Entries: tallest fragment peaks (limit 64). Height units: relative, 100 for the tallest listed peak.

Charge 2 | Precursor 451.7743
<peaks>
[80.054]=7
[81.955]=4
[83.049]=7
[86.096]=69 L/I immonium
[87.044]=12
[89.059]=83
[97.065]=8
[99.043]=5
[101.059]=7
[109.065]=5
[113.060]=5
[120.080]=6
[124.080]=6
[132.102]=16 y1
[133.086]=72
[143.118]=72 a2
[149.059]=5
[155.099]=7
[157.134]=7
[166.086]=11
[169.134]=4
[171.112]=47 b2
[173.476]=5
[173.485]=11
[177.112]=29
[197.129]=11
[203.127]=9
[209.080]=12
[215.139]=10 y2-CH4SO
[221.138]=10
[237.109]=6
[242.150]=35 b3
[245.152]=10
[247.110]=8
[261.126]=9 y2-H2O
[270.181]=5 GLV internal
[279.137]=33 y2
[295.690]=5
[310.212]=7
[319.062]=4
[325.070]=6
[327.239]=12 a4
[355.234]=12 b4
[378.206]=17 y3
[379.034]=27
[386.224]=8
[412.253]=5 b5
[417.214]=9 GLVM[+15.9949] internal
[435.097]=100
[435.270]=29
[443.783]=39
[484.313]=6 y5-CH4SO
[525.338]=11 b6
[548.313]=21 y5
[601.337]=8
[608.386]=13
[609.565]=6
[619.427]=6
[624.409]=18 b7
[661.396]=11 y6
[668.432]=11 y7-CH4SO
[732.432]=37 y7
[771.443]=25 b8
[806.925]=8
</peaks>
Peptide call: GLALGLVM[+15.9949]L
Confidence: 99%
PTMs: oxidation on M8
Monoisotopic mass: 901.5307 Da
Error: +3.7 ppm
Backbone bonds with an ion: 7 of 8
Precursor neutral mass: 901.534 Da

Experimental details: This sample is of Homo sapiens origin. No digest: the peptides were measured without adding a protease. Instrument used: Orbitrap Fusion.